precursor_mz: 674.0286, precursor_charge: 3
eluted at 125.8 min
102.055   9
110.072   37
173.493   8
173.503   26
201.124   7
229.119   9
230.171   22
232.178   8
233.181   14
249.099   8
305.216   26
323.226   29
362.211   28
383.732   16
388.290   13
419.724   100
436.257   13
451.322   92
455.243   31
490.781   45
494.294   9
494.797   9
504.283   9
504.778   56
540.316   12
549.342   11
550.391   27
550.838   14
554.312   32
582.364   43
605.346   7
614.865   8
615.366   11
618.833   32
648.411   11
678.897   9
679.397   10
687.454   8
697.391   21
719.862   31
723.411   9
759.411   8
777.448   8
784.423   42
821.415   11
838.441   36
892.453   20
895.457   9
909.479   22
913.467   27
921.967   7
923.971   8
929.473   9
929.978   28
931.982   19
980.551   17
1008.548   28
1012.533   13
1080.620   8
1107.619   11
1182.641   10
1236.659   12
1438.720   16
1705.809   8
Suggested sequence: (tmtpro)-RFDDAVVQ(deam)SDMK(tmtpro)
Reliability: 0.99
Calculated mass: 2019.0592 Da
Share of listed intensity explained: 61%
Cleavages seen: 9 of 11
Organism: Mus musculus
Order not shown by the fragments: R1-D3
Fragment assignments: 201.124 (int(VQ(deam)-CO)), 229.119 (int(VQ(deam))), 305.216 (intact tag), 362.211 (b3++), 419.724 (b4++), 451.322 (y1+), 455.243 (b5++), 504.778 (b6++), 554.312 (b7++), 582.364 (y2+), 618.833 (b8++), 697.391 (y3+), 719.862 (b10++), 723.411 (b3+), 784.423 (y4+), 821.415 (b4-NH3+), 838.441 (b4+), 892.453 (b5-NH3+), 895.457 (y5-H2O+), 909.479 (b5+), 913.467 (y5+), 980.551 (a6+), 1008.548 (b6+), 1012.533 (y6+), 1107.619 (b7+), 1182.641 (y8+), 1236.659 (b8+), 1438.720 (b10+)

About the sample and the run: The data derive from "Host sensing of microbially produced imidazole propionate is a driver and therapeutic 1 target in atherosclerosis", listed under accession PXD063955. Species: Mus musculus. Protease for the digest: trypsin. Spectra were acquired by HCD fragmentation; the instrument was Orbitrap Fusion.